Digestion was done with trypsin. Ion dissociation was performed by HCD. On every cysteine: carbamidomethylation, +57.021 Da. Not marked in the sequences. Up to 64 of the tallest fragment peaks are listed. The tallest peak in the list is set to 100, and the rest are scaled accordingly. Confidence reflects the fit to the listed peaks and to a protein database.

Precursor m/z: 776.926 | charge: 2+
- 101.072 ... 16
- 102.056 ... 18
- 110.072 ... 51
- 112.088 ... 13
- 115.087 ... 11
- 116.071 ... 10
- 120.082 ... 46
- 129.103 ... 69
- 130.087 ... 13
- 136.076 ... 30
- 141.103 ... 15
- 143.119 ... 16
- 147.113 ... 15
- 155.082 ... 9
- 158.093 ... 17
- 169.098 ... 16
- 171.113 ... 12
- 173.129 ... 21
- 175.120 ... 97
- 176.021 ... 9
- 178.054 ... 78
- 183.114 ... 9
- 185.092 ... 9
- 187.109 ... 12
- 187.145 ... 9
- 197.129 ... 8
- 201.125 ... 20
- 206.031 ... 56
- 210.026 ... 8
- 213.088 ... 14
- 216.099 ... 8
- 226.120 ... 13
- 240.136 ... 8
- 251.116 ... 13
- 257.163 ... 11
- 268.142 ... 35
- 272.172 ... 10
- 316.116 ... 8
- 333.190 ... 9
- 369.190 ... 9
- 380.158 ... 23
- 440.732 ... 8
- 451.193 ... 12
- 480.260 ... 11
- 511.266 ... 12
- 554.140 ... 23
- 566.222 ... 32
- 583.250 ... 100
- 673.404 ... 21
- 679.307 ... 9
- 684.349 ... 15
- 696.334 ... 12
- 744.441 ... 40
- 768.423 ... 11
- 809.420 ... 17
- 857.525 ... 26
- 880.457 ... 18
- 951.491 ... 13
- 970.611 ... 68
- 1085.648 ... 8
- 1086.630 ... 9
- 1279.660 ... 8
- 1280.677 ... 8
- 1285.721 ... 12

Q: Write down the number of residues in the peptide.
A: Residue count: 14.

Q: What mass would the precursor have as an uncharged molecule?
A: 1551.837 Da, the result of (m/z minus 1.00728) times 2.

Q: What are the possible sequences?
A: [Gln->pyro-Glu]-QREADLLAAQSLVR
Match confidence: 0.99

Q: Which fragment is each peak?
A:
* 583.250 = b5+
* 175.120 = y1+
* 970.611 = y9+
* 744.441 = y7+
* 268.142 = b2+
* 566.222 = b5-NH3+
* 857.525 = y8+
* 380.158 = b3-NH3+
* 673.404 = y6+
* 173.129 = int SL-CO
* 201.125 = int SL
* 880.457 = b8+
* 102.056 = imm E
* 158.093 = y1-NH3+
* 809.420 = b7+
* 101.072 = imm Q
* 951.491 = b9+
* 251.116 = b2-NH3+
* 112.088 = imm R-NH3
* 451.193 = b4-NH3+
* 1285.721 = y12+
* 696.334 = b6+
* 768.423 = precursor-NH3++
* 257.163 = y2-NH3+
* 679.307 = b6-NH3+
* 183.114 = int SL-H2O
* 369.190 = a3+
* 216.099 = int QS
* 1279.660 = b12+
* 440.732 = b8++
* 316.116 = int EAD